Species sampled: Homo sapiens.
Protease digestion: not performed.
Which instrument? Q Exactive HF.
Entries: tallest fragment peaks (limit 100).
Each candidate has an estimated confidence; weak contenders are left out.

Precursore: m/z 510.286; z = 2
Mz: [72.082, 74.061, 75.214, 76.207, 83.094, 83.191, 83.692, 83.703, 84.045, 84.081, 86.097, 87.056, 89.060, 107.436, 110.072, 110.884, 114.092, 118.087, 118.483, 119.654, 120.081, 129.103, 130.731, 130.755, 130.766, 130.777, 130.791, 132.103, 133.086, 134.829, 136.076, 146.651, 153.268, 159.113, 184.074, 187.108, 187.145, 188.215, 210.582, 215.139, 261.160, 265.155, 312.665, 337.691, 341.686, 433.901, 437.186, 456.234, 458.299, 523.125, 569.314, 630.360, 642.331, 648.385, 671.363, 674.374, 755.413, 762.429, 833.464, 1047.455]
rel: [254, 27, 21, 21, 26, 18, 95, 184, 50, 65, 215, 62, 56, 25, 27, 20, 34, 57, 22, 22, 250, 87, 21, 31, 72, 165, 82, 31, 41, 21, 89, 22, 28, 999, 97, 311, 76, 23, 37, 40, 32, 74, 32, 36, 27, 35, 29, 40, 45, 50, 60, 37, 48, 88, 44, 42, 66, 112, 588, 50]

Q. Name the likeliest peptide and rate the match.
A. SVANNRLFV
Confidence in the match: very high, 99%

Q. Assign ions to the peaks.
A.
imm. V	72.08
imm. L/I	86.10
imm. N	87.06
y1	118.09
imm. F	120.08
a2	159.11
b2	187.11
internal LF	261.16
y2	265.16
b6-H2O²⁺	312.67
internal ANNR	456.23
b6	642.33
y5	648.39
b7	755.41
y6	762.43
y7	833.46

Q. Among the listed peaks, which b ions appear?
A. b2, b6 and b7.